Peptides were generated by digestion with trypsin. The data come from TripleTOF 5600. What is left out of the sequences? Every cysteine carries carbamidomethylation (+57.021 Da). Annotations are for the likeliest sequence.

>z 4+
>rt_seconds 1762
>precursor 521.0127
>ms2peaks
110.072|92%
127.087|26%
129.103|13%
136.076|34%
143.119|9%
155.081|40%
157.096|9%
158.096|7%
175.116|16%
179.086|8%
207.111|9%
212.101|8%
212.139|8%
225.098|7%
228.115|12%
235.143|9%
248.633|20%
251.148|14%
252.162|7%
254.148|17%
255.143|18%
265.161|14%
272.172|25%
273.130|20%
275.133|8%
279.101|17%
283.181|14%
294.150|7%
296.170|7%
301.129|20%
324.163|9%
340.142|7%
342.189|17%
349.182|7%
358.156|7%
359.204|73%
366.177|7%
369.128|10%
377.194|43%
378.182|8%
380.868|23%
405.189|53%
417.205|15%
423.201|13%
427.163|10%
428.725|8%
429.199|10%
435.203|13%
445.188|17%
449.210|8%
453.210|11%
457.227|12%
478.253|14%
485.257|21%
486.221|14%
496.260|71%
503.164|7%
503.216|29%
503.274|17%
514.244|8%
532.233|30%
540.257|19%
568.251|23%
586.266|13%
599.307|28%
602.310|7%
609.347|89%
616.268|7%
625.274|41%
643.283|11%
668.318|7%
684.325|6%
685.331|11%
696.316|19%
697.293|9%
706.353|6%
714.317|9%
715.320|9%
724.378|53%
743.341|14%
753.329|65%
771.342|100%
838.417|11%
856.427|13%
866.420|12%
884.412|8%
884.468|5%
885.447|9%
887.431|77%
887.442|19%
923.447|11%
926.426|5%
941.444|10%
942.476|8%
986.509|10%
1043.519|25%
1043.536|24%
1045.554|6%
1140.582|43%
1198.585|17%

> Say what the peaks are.
m/z 175.116: y1 +R
m/z 272.172: y2 +P
m/z 359.204: y3 +S
m/z 496.260: y4 +H
m/z 248.633: y4^2
m/z 609.347: y5 +I
m/z 724.378: y6 +D
m/z 887.442: y7 +Y
m/z 986.509: y8 +V
m/z 1043.519: y9 +G
m/z 1140.582: y10 +P
m/z 380.868: y10^3
m/z 599.307: y11^2 +G
m/z 423.201: b4
m/z 212.101: b4^2
m/z 586.266: b5 +Y
m/z 643.283: b6 +G
m/z 714.317: b7 +A
m/z 771.342: b8 +G
m/z 884.412: b9 +I
m/z 941.444: b10 +G
m/z 255.143: y2-NH3
m/z 478.253: y4-H2O
m/z 296.170: y5-H2O^2
m/z 706.353: y6-H2O
m/z 405.189: b4-H2O
m/z 568.251: b5-H2O
m/z 625.274: b6-H2O
m/z 696.316: b7-H2O
m/z 753.329: b8-H2O
m/z 866.420: b9-H2O
m/z 923.447: b10-H2O
m/z 856.427: a9
m/z 127.087: int(GP-CO)
m/z 129.103: int(GV-CO)
m/z 155.081: int(GP)
m/z 157.096: int(GV)
m/z 225.098: int(HS)
m/z 251.148: int(IH)
m/z 254.148: int(PGV)
m/z 301.129: int(HY)
m/z 366.177: int(DIH)
m/z 453.210: int(DIHS)
m/z 110.072: H immonium
m/z 136.076: Y immonium

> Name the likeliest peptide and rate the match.
1. EGVHYGAGIGPGVYDIHSPR | 0.99